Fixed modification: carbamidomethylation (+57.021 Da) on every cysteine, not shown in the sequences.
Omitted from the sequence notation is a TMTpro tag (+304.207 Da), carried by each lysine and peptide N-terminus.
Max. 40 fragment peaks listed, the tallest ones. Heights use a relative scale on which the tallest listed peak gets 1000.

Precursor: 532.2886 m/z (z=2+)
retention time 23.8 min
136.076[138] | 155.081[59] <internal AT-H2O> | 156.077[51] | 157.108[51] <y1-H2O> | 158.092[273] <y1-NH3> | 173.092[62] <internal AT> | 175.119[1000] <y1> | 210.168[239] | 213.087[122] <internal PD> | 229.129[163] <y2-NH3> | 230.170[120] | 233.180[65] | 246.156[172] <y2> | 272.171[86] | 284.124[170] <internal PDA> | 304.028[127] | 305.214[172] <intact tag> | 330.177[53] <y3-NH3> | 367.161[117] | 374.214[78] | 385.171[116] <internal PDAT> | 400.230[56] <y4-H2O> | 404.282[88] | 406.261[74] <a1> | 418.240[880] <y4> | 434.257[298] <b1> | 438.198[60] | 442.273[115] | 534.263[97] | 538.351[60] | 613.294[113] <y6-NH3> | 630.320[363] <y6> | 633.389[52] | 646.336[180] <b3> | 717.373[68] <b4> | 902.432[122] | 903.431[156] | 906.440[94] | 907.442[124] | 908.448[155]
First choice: EPDATAR, 98%
Modifications: only the fixed ones
Precursor mass error: -0.4 ppm
Matched intensity: 67%
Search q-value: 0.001
Order not shown by the fragments: P2-D3

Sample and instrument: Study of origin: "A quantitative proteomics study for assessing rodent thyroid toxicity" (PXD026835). The sample under study is from Rattus norvegicus. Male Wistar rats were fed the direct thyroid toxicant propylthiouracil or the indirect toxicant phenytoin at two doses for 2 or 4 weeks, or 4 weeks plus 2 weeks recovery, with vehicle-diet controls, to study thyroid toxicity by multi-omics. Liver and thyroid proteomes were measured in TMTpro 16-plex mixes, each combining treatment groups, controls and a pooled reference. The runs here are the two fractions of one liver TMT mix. The sample: strain: Wistar (RjHan:WI), male; material: liver; fraction: 2. Proteins were subjected to digestion with trypsin. Precursors were fragmented using HCD; instrument: Q Exactive HF.